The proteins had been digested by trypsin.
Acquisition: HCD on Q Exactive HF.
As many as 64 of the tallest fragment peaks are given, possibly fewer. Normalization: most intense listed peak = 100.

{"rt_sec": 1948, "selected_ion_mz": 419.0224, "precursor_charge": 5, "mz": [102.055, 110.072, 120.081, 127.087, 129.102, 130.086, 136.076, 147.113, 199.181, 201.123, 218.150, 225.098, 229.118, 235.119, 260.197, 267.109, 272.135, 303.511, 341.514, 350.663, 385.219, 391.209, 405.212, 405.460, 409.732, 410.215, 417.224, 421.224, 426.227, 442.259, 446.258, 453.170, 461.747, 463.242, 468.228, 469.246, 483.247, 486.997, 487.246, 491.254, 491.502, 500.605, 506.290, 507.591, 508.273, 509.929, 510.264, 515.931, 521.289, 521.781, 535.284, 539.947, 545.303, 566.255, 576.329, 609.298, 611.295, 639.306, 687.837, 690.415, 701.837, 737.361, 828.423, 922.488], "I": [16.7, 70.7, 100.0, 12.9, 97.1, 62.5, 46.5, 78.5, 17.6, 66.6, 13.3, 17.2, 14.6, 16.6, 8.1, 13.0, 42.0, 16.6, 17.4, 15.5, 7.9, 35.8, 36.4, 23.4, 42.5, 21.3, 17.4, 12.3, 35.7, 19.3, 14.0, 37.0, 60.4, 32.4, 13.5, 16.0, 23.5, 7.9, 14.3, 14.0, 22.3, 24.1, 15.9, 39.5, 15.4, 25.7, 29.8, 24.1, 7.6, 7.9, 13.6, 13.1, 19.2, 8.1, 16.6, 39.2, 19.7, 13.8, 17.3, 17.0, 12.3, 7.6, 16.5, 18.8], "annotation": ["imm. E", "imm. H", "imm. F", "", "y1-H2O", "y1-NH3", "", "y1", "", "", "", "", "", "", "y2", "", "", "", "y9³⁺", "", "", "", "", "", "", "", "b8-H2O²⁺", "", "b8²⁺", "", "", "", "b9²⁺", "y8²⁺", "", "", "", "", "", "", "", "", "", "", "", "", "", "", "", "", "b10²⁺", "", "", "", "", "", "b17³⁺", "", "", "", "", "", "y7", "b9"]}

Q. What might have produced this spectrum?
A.
* VQRHVSSGAFPPSTNEHLK (near certain, 99%)